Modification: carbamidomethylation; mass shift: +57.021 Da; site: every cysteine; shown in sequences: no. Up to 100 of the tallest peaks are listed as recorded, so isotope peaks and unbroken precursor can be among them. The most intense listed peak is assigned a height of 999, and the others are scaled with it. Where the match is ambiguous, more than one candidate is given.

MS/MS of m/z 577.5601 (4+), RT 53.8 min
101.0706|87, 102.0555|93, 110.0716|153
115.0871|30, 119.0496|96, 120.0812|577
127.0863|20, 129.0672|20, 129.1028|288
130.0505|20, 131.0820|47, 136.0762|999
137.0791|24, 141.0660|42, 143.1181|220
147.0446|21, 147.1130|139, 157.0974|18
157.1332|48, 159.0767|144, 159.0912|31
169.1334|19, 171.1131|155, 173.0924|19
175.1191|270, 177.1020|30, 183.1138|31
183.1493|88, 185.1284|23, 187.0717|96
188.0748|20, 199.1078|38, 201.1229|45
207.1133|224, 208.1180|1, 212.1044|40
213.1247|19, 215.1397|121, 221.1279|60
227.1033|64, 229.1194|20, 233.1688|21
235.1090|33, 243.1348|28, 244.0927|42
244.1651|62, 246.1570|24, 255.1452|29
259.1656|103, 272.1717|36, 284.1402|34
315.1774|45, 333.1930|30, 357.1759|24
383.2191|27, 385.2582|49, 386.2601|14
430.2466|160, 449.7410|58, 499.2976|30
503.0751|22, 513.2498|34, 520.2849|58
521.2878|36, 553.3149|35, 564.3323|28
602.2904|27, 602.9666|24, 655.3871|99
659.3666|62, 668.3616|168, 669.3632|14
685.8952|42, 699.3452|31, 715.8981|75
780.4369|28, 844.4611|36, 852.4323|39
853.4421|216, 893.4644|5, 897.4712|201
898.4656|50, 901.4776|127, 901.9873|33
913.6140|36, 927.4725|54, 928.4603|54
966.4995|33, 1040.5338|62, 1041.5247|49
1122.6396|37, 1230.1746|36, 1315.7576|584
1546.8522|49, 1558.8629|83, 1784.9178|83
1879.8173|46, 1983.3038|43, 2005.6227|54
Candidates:
  YASALNEKDYRDIIGVNPLR | high, 98%
Mods: none | Formula: C102H163N29O32 | Error: +4.1 ppm | Matched intensity: 36% | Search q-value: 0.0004 | Protein match: OmpA family protein (FUT82_08765, A0A0B7GWQ9) | Order taken from the database: Y1-A2, S3-L5, Y10-I14, G15-V16, P18-L19
Peaks accounted for: immonium E (102.0555), immonium Y (136.0762), immonium Y 13C (137.0791), y1 (175.1191), a2 (207.1133), a2 13C (208.1180), b2 (235.1090), internal LNE (357.1759), y3 (385.2582), y3 13C (386.2601), y4 (499.2976), y13^3 (520.2849), b6-H2O (602.2904), y6 (655.3871), y12^2 (715.8981), y14^2 (844.4611), y15^2 (901.4776), y15^2 13C (901.9873), y11 (1315.7576), y13 (1558.8629), y15-NH3 (1784.9178)

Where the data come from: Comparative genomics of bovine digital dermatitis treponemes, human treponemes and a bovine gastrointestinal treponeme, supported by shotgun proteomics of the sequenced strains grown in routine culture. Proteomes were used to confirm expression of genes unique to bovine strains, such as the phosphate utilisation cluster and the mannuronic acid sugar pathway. Sample details: material: cell pellet. The sample was digested using trypsin. Instrument | Q Exactive.